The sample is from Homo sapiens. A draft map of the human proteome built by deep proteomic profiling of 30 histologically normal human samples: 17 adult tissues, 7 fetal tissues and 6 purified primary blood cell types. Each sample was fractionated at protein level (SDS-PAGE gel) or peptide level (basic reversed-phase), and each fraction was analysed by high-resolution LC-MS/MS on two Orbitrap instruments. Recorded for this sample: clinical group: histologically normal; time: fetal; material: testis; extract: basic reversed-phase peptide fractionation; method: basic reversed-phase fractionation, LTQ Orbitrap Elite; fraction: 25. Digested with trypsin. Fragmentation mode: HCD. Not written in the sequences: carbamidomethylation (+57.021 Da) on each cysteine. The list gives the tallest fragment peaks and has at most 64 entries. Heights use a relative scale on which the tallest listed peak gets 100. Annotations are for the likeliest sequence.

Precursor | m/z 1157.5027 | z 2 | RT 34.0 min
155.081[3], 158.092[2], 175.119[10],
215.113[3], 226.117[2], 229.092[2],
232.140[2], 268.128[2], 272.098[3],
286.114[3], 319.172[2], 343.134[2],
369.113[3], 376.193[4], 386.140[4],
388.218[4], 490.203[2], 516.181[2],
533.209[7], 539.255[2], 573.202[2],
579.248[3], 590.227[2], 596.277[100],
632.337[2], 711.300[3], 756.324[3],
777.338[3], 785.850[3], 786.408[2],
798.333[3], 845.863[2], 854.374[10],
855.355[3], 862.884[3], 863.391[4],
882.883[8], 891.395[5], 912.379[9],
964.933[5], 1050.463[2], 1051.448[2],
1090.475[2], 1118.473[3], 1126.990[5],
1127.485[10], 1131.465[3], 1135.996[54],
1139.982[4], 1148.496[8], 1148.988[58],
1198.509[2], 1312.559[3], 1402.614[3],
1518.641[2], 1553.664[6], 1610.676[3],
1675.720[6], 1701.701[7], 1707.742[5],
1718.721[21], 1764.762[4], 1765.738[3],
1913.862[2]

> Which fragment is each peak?
internal GP: 155.08
y1-NH3: 158.09
y1: 175.12
y2-NH3: 215.11
internal GGN: 229.09
y2: 232.14
b4: 272.10
internal GGGN: 286.11
y3: 319.17
b5-NH3: 369.11
y4: 376.19
b5: 386.14
b6-NH3: 516.18
b6: 533.21
y5: 539.26
b7-NH3: 573.20
y6-NH3: 579.25
b7: 590.23
y6: 596.28
y7: 711.30
y16-NH3++: 777.34
y16++: 785.85
y8: 798.33
y18-NH3++: 854.37
y9: 855.36
y18++: 862.88
y18++ isotope: 863.39
y19-NH3++: 882.88
y19++: 891.40
y10: 912.38
y20++: 964.93
y22++: 1050.46
y11-NH3: 1051.45
precursor-H2O++: 1148.50
precursor-NH3++: 1148.99
y12-NH3: 1198.51
y13-NH3: 1312.56
b15: 1402.61
y16-NH3: 1553.66
y17-NH3: 1610.68
b19-NH3: 1701.70
y18-NH3: 1707.74
b19: 1718.72
y19-NH3: 1764.76

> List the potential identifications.
(carb)-GGGGNFGPGPGSNFRGGSDGYGSGR - 99%

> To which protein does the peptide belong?
Heterogeneous nuclear ribonucleoproteins A2/B1 (HNRNPA2B1, P22626), residues 214 to 238.

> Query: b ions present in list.
b4, b5, b6, b7, b15 and b19.